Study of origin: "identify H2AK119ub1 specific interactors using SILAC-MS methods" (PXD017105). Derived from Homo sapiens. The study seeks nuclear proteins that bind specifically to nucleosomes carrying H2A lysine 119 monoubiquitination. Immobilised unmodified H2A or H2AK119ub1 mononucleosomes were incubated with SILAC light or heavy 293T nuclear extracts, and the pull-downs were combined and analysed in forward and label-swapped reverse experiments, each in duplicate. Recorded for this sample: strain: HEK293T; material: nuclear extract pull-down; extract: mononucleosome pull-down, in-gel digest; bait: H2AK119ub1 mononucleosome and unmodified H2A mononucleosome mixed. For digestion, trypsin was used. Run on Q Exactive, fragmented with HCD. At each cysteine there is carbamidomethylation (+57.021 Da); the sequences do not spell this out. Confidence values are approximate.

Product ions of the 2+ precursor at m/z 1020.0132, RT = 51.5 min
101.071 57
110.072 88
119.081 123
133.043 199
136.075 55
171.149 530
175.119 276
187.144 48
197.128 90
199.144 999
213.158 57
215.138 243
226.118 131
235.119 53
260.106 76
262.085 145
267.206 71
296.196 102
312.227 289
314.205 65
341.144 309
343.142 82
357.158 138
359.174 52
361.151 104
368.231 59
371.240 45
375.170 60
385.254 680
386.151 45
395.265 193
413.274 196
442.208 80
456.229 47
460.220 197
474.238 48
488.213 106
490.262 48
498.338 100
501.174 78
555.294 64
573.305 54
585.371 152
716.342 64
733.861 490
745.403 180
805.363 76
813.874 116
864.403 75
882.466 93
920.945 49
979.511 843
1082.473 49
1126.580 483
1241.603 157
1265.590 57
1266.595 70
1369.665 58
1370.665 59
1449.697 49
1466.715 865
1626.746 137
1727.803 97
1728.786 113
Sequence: VVITCPQDFPHCSIPLR [99%]
Modified residues: only the fixed ones; Calculated monoisotopic mass: 2038.0128 Da; Share of listed intensity explained: 90%; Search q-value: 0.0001
Assignments:
imm(Q): 101.071
imm(H): 110.072
imm(C(cam)): 133.043
a2: 171.149
y1: 175.119
internal-IT-CO: 187.144
internal-IT-H2O: 197.128
b2: 199.144
internal-VI: 213.158
internal-IT: 215.138
internal-PQ: 226.118
internal-PH: 235.119
internal-TC: 262.085
internal-VIT-H2O: 296.196
b3: 312.227
internal-VIT: 314.205
internal-PQD: 341.144
internal-CSI-H2O: 343.142
internal-ITC-H2O: 357.158
internal-CSI: 361.151
y3-NH3: 368.231
internal-ITC: 375.170
y3: 385.254
internal-CPQ: 386.151
b4-H2O: 395.265
b4: 413.274
internal-VITC: 474.238
internal-PQDF: 488.213
y8^2: 490.262
y4: 498.338
internal-CPQD: 501.174
b5-H2O: 555.294
b5: 573.305
y5: 585.371
y12^2: 733.861
y6: 745.403
y13-NH3^2: 805.363
y13^2: 813.874
y14^2: 864.403
y7: 882.466
y15^2: 920.945
y8: 979.511
y9: 1126.580
y10: 1241.603
y11: 1369.665
y11+i: 1370.665
y12-NH3: 1449.697
y12: 1466.715
y13: 1626.746
y14: 1727.803